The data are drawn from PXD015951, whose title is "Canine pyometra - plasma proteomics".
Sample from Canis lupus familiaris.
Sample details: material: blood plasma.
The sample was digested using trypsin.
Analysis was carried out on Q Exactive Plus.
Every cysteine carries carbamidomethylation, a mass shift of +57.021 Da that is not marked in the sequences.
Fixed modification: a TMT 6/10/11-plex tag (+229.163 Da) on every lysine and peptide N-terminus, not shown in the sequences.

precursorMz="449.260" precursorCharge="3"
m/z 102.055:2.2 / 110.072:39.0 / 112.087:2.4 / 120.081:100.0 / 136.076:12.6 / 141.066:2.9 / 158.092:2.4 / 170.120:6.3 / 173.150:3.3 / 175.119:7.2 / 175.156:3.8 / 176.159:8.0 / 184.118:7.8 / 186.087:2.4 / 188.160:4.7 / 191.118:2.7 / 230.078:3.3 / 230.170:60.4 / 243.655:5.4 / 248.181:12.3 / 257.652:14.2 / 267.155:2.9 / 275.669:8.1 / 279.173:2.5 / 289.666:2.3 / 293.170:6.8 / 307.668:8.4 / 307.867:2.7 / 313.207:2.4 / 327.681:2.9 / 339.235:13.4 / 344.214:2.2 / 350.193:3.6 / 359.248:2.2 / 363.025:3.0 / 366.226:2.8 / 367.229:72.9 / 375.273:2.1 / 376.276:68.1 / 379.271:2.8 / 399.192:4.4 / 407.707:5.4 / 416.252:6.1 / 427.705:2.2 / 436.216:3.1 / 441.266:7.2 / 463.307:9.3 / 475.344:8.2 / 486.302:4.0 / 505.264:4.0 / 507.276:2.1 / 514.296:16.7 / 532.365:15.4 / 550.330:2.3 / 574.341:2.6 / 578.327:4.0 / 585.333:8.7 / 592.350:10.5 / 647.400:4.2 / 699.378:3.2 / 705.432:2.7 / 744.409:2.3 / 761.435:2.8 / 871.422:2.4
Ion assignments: 376.276 y1 | 475.344 y2 | 532.365 y3 | 761.435 y5 | 367.229 b1 | 184.118 b1^2 | 514.296 b2 | 257.652 b2^2 | 585.333 b3 | 293.170 b3^2 | 699.378 b4 | 350.193 b4^2 | 407.707 b5^2 | 871.422 b6 | 436.216 b6^2 | 359.248 y1-NH3 | 744.409 y5-NH3 | 399.192 b5-NH3^2 | 427.705 b6-NH3^2 | 339.235 a1 | 486.302 a2 | 158.092 internal AN-CO | 186.087 internal AN | 230.078 internal ND | 110.072 immonium H | 120.081 immonium F | 230.170 tag ion
Best match: HFANDGVK
Match confidence: 99%
Other contenders: n/a
Molecular formula: C55[13C]8H98N14[15N]2O16
Matched intensity: 73%
Cleavages seen: 7 of 7
Protein's organism: Canis lupus
Measured neutral mass: 1344.758 Da
Order not fixed by the main ion series: none